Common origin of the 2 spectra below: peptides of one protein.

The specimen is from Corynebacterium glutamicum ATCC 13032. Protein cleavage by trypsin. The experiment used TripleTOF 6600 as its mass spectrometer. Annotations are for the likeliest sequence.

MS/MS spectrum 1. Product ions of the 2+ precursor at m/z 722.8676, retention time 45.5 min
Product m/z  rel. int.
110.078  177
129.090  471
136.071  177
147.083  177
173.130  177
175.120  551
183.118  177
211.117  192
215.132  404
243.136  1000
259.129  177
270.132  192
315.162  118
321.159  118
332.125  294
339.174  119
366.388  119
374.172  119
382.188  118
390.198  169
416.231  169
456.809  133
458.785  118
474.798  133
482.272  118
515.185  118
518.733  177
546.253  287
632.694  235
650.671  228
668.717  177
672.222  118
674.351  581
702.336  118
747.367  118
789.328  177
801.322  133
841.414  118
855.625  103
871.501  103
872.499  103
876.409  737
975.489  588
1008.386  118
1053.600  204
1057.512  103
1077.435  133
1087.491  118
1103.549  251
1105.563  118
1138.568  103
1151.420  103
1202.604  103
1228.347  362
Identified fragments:
243.136 b2
876.409 y7
975.489 y8
674.351 y5
175.120 y1
1103.549 y9
1202.604 y10
Possible peptides:
  LEVQVSDEELQR [secure]

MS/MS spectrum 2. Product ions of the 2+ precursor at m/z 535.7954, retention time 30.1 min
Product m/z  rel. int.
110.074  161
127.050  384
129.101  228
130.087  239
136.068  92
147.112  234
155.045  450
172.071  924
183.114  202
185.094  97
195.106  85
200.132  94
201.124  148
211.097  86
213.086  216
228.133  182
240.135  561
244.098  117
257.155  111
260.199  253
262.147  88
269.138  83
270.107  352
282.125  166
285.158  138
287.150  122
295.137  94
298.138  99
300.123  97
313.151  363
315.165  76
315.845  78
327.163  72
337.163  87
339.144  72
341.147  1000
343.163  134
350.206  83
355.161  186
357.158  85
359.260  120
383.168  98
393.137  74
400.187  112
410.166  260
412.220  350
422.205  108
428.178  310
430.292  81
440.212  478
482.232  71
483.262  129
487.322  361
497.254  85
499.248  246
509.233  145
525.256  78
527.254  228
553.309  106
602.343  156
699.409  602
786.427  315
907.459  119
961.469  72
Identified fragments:
341.147 internal PDGA
172.071 b2
699.409 y7
440.212 internal PDGAV
155.045 b2-17
487.322 y5
270.107 internal PDG
412.220 internal NISP
786.427 y8
260.199 y2
130.087 y1-17
147.112 y1
129.101 y1-18
355.161 b4-17
228.133 internal GAV
602.343 y6
285.158 b3
343.163 internal DGAV
359.260 y3
907.459 b10-17
350.206 y7^2+
315.165 internal NIS
Possible peptides:
  GNISPDGAVIK [secure]

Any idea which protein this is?
Dihydroxy-acid dehydratase (ilvD, Q8NQZ9).

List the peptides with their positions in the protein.
GNISPDGAVIK (429-439), LEVQVSDEELQR (558-569).

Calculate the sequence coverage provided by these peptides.
covered=23; length=613 residues; coverage=4%